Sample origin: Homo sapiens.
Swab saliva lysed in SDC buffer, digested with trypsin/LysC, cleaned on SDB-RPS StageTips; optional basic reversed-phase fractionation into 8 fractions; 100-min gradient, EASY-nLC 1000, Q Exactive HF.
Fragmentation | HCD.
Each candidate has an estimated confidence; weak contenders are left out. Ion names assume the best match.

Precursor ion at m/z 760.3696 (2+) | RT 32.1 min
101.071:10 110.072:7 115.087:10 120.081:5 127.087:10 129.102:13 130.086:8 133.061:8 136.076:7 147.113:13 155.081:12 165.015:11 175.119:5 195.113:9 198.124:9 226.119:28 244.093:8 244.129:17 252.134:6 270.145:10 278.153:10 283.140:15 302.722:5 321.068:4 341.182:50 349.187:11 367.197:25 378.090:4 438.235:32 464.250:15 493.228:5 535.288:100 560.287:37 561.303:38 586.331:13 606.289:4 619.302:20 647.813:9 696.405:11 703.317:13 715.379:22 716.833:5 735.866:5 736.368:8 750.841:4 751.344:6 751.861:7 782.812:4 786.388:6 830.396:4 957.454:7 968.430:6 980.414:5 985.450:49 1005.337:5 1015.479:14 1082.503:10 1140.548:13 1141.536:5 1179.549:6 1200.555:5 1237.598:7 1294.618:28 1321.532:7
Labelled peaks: {"y5": 535.288, "y3": 341.182, "b10": 985.450, "y4": 438.235, "y13": 1294.618, "b2": 226.119, "y12^2+": 619.302, "y2": 244.129, "b3": 283.140, "y11": 1140.548, "GP internal": 155.081, "b11": 1082.503, "GP-28 internal": 127.087, "Q immonium": 101.071, "PP internal": 195.113, "y13^2+": 647.813, "a2": 198.124, "H immonium": 110.072, "y12": 1237.598, "precursor-17^2+": 751.861, "a10": 957.454, "b10-17": 968.430, "GPP internal": 252.134, "y8": 786.388, "b12": 1179.549, "b10^2+": 493.228, "b6": 606.289}
Peptide candidates:
1. PQGPPQ[+0.9840]QGGHPPPPQ: fairly confident
2. PQGPPQQ[+0.9840]GGHPPPPQ: doubtful
The doubt is over which residue is modified.
PTMs: deamidation on Q6; Theoretical neutral mass: 1518.7215 Da; Precursor error: +2.0 ppm; Matched intensity: 56%; Bond coverage: 9 of 14; Protein: Salivary acidic proline-rich phosphoprotein 1/2 (PRH1, P02810); Organism: Homo sapiens; Observed mass: 1518.725 Da